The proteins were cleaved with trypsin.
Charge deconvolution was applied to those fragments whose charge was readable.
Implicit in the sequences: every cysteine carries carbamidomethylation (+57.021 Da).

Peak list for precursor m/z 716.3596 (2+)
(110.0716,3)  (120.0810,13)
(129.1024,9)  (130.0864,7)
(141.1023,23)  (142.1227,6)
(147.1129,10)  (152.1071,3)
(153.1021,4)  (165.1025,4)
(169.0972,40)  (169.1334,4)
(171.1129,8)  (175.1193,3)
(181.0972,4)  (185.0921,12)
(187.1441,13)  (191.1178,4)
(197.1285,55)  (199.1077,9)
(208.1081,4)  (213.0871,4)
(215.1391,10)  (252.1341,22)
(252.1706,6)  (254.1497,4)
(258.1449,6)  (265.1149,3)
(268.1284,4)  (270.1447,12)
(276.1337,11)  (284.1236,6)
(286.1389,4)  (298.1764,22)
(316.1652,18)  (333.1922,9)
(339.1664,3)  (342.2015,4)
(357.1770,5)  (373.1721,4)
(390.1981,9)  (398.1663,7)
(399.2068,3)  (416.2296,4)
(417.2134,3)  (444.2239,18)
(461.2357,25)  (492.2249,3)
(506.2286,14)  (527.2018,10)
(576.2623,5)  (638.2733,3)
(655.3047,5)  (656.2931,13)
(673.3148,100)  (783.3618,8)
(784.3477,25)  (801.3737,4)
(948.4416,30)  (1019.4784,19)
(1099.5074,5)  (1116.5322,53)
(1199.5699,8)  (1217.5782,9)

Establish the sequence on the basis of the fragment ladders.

The uncharged mass of the precursor at m/z 716.3596 (2+) is 1430.705 Da.

y series read C-terminus first; origin at water plus a proton (19.018):
y1 147.1129: +128.0951 = K
y3 390.1981: +243.0852 = a gap, perhaps D + Q, or E + N, or G + W
y4 461.2357: +71.0376 = A
y5 576.2623: +115.0266 = D
y6 673.3148: +97.0525 = P
y7 801.3737: +128.0589 = Q
y8 948.4416: +147.0679 = F
y9 1019.4784: +71.0368 = A
y10 1116.5322: +97.0538 = P
y11 1217.5782: +101.0460 = T
Subtracting the last y ion from MH+: 214.13 = a gap, perhaps L/I + T

So far the sequence reads <gap 214.13>TPAFQPDA<gap 243.0852>K, with masses in place of the unread parts.

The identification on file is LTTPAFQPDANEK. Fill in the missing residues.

LT weighs 214.132, for the gap of 214.13.
NE weighs 243.086, for the gap of 243.0852.
Peptide mass: 1430.704 Da (calculated).

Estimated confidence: 0.99
Interpreted peaks: 147.1129 is y1+, 390.1981 is y3+, 461.2357 is y4+, 576.2623 is y5+, 673.3148 is y6+, 801.3737 is y7+, 948.4416 is y8+, 1019.4784 is y9+, 1116.5322 is y10+, 1217.5782 is y11+, 215.1391 is b2+, 129.1024 is y1-H2O+, 130.0864 is y1-NH3+, 258.1449 is y2-H2O+, 373.1721 is y3-NH3+, 655.3047 is y6-H2O+, 656.2931 is y6-NH3+, 783.3618 is y7-H2O+, 784.3477 is y7-NH3+, 1099.5074 is y10-NH3+, 1199.5699 is y11-H2O+, 197.1285 is b2-H2O+, 298.1764 is b3-H2O+, 187.1441 is a2+, 141.1023 is internal PA-CO, 169.0972 is internal PA, 171.1129 is internal TP-CO, 181.0972 is internal TP-H2O, 185.0921 is internal PD-CO, 199.1077 is internal TP, 213.0871 is internal PD, 252.1341 is internal TPA-H2O, 270.1447 is internal TPA, 276.1337 is internal FQ, 284.1236 is internal PDA, 316.1652 is internal PAF, 398.1663 is internal PDAN, 417.2134 is internal TPAF, 444.2239 is internal PAFQ, 120.0810 is imm F